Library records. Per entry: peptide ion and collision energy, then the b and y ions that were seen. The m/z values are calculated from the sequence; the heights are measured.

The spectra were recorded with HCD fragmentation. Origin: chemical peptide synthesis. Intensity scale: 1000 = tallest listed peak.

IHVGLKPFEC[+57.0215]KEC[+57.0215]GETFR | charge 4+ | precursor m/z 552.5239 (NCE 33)
[175.119,357] [y1+]
[249.162,60] [b7+++]
[251.150,732] [b2+]
[322.187,51] [y2+]
[350.219,191] [b3+]
[407.240,199] [b4+]
[423.235,119] [y3+]
[520.324,96] [b5+]
[520.559,329] [y12+++]
[563.257,112] [y13+++]
[591.310,86] [b10++]
[593.753,202] [y9++]
[609.299,258] [y5+]
[619.959,271] [y15+++]
[652.982,501] [y16+++]
[678.326,56] [b17+++]
[698.668,72] [y17+++]
[731.808,328] [y11++]
[769.330,275] [y6+]
[780.334,1000] [y12++]
[844.382,97] [y13++]
[898.372,234] [y7+]
[929.435,121] [y15++]
[1026.467,70] [y8+]
[1186.498,74] [y9+]

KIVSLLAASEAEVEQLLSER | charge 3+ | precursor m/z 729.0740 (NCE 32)
[175.119,355] [y1+]
[242.186,46] [b2+]
[304.162,148] [y2+]
[341.255,30] [b3+]
[391.194,1000] [y3+]
[428.287,25] [b4+]
[487.269,32] [y8++]
[504.278,777] [y4+]
[506.806,23] [b10++]
[541.371,242] [b5+]
[606.845,38] [b12++]
[617.362,502] [y5+]
[654.455,109] [b6+]
[695.346,35] [y12++]
[720.901,83] [b14++]
[725.492,97] [b7+]
[745.420,501] [y6+]
[796.529,143] [b8+]
[874.463,788] [y7+]
[883.561,39] [b9+]
[972.518,100] [y18++]
[973.531,423] [y8+]
[1012.604,168] [b10+]
[1083.641,143] [b11+]
[1102.574,166] [y9+]
[1173.611,98] [y10+]
[1212.683,317] [b12+]
[1311.752,76] [b13+]

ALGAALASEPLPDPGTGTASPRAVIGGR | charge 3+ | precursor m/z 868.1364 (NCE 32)
[175.119,24] [y1+]
[185.128,25] [b2+]
[242.150,47] [b3+]
[289.162,8] [y3+]
[313.187,48] [b4+]
[384.224,92] [b5+]
[497.308,34] [b6+]
[568.345,17] [b7+]
[698.886,1000] [y15++]
[784.420,7] [b9+]
[804.926,77] [y17++]
[861.468,11] [y18++]
[909.995,294] [y19++]
[974.516,27] [y20++]
[1018.032,117] [y21++]
[1053.551,80] [y22++]
[1110.093,25] [y23++]
[1145.611,16] [y24++]
[1396.766,14] [y15+]

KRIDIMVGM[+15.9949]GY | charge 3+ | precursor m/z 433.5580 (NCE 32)
[182.081,1000] [y1+]
[239.103,340] [y2+]
[257.161,75] [b4++]
[313.703,32] [b5++]
[379.223,145] [b6++]
[386.138,32] [y3+]
[428.757,40] [b7++]
[457.268,165] [b8++]
[513.314,383] [b4+]
[559.296,27] [b10++]
[626.398,145] [b5+]
[757.439,288] [b6+]
[856.507,122] [b7+]
[913.529,299] [b8+]

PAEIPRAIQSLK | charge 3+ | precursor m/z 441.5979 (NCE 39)
[147.113,1000] [y1+]
[169.097,605] [b2+]
[260.197,240] [y2+]
[298.140,506] [b3+]
[347.229,176] [y3+]
[368.211,105] [b7++]
[411.224,72] [b4+]
[424.753,157] [b8++]
[456.785,228] [y8++]
[475.287,77] [y4+]
[488.782,85] [b9++]
[513.327,186] [y9++]
[577.848,147] [y10++]
[613.367,290] [y11++]
[735.415,78] [b7+]
[848.499,80] [b8+]
[912.562,359] [y8+]
[976.557,40] [b9+]
[1025.647,51] [y9+]
[1063.589,50] [b10+]

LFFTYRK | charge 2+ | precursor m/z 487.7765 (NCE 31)
[147.113,39] [y1+]
[261.160,245] [b2+]
[284.166,6] [y4++]
[303.214,14] [y2+]
[357.700,151] [y5++]
[408.228,11] [b3+]
[431.235,171] [y6++]
[466.277,126] [y3+]
[567.325,324] [y4+]
[714.393,1000] [y5+]
[828.440,15] [b6+]
[861.462,257] [y6+]

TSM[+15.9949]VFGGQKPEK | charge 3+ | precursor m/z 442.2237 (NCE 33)
[147.113,708] [y1+]
[189.087,499] [b2+]
[276.155,66] [y2+]
[336.122,173] [b3+]
[343.695,73] [y6++]
[372.206,309] [y7++]
[373.208,757] [y3+]
[435.191,70] [b4+]
[445.740,982] [y8++]
[495.274,646] [y9++]
[501.303,229] [y4+]
[525.258,126] [b10++]
[568.792,445] [y10++]
[612.308,354] [y11++]
[686.383,141] [y6+]
[743.405,1000] [y7+]
[890.473,830] [y8+]
[989.541,212] [y9+]

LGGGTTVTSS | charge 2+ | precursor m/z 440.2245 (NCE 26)
[106.050,127] [y1+]
[171.113,1000] [b2+]
[193.082,412] [y2+]
[586.320,229] [b7+]
[687.367,155] [b8+]
[709.336,157] [y8+]
[766.358,270] [y9+]

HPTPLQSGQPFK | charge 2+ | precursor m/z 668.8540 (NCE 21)
[147.113,36] [y1+]
[235.119,870] [b2+]
[294.181,14] [y2+]
[336.167,102] [b3+]
[391.234,167] [y3+]
[473.741,16] [b9++]
[501.274,151] [y9++]
[522.267,20] [b10++]
[546.303,10] [b5+]
[551.798,106] [y10++]
[576.314,11] [y5+]
[595.801,16] [b11++]
[600.325,1000] [y11++]
[674.362,14] [b6+]
[761.394,6] [b7+]
[791.405,22] [y7+]
[818.416,16] [b8+]
[904.489,6] [y8+]
[946.474,134] [b9+]
[1001.541,242] [y9+]
[1102.589,469] [y10+]
[1190.595,32] [b11+]
[1199.642,150] [y11+]

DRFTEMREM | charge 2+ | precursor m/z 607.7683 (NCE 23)
[150.058,83] [y1+]
[272.135,39] [b2+]
[279.101,9] [y2+]
[435.202,15] [y3+]
[468.721,77] [b7++]
[533.243,111] [b8++]
[550.255,1000] [y8++]
[566.242,214] [y4+]
[649.294,181] [b5+]
[796.333,10] [y6+]
[943.401,42] [y7+]

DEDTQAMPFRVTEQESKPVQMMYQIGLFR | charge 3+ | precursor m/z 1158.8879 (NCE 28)
[175.119,85] [y1+]
[245.077,67] [b2+]
[322.187,38] [y2+]
[360.104,93] [b3+]
[435.271,28] [y3+]
[461.151,137] [b4+]
[492.293,109] [y4+]
[589.210,46] [b5+]
[605.377,58] [y5+]
[660.247,318] [b6+]
[733.436,64] [y6+]
[741.883,114] [y12++]
[791.288,85] [b7+]
[805.931,105] [y13++]
[849.447,104] [y14++]
[889.388,20] [b15++]
[896.499,173] [y7+]
[932.905,17] [b16++]
[977.997,29] [y16++]
[996.952,26] [b17++]
[1027.539,225] [y8+]
[1042.519,28] [y17++]
[1045.478,77] [b18++]
[1095.013,55] [b19++]
[1142.577,38] [y19++]
[1286.638,255] [y10+]
[1290.578,66] [b11+]
[1342.688,208] [y22++]
[1385.707,103] [y11+]
[1391.626,58] [b12+]
[1408.208,60] [y23++]
[1443.727,71] [y24++]
[1482.760,1000] [y12+]
[1507.756,28] [y25++]
[1520.669,94] [b13+]
[1520.696,94] [b26++]
[1610.854,23] [y13+]
[1648.727,60] [b14+]
[1697.887,24] [y14+]
[1777.770,93] [b15+]
[1864.802,72] [b16+]
[1992.897,44] [b17+]

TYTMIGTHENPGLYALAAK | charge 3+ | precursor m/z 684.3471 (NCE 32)
[147.113,181] [y1+]
[218.150,281] [y2+]
[265.118,685] [b2+]
[289.187,280] [y3+]
[366.166,278] [b3+]
[402.271,181] [y4+]
[452.269,151] [y9++]
[473.308,158] [y5+]
[497.206,31] [b4+]
[610.291,13] [b5+]
[636.372,240] [y6+]
[642.341,293] [y12++]
[692.865,83] [y13++]
[721.375,428] [y14++]
[749.456,86] [y7+]
[777.917,587] [y15++]
[806.477,102] [y8+]
[843.438,316] [y16++]
[893.961,1000] [y17++]
[903.530,512] [y9+]
[975.493,28] [y18++]
[1017.573,244] [y10+]
[1034.461,24] [b9+]
[1146.615,179] [y11+]
[1148.504,31] [b10+]
[1283.674,73] [y12+]
[1302.578,11] [b12+]
[1384.722,13] [y13+]
[1441.743,52] [y14+]
[1554.828,17] [y15+]

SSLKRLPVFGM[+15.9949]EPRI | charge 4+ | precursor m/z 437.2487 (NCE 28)
[132.102,102] [y1+]
[175.071,27] [b2+]
[193.132,71] [y3++]
[288.203,47] [y2+]
[385.256,1000] [y3+]
[441.282,158] [b8++]
[514.298,183] [y4+]
[514.816,75] [b9++]
[543.327,659] [b10++]
[616.845,228] [b11++]
[681.366,37] [b12++]